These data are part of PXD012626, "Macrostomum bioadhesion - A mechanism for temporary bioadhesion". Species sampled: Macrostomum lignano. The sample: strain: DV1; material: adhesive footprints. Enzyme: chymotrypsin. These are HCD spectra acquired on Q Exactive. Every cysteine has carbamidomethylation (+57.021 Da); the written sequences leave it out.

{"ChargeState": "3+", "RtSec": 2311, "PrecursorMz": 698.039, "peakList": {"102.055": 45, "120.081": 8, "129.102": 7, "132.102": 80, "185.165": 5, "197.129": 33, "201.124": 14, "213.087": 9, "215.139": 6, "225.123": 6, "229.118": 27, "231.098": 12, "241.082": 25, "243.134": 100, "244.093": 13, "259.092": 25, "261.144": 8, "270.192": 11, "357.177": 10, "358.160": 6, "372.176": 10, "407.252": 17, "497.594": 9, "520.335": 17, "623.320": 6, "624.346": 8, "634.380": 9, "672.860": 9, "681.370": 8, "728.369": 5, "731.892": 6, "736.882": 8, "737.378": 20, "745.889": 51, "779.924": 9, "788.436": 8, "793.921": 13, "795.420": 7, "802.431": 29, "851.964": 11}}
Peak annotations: 243.134 [y2-H2O] | 132.102 [y1] | 745.889 [b12 2+] | 102.055 [imm E] | 802.431 [b13 2+] | 229.118 [internal DL] | 259.092 [internal EE] | 241.082 [internal EE-H2O] | 737.378 [b12-NH3 2+] | 407.252 [b3] | 520.335 [b4] | 201.124 [internal DL-CO] | 793.921 [b13-NH3 2+] | 244.093 [internal QD] | 231.098 [internal EE-CO] | 851.964 [b14 2+] | 270.192 [b2] | 372.176 [y3-H2O] | 357.177 [internal QDL] | 672.860 [b11-NH3 2+] | 634.380 [b5] | 736.882 [b12-H2O 2+] | 261.144 [y2] | 624.346 [b10 2+] | 681.370 [b11 2+] | 358.160 [internal VEE]
Top candidate: RLHLNKEQDLNEIVEEL
Estimated confidence: firm, 99%
Close rivals: nothing close
Modified residues: none
Calculated mass: 2091.0960 Da
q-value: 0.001
Observed mass: 2091.095 Da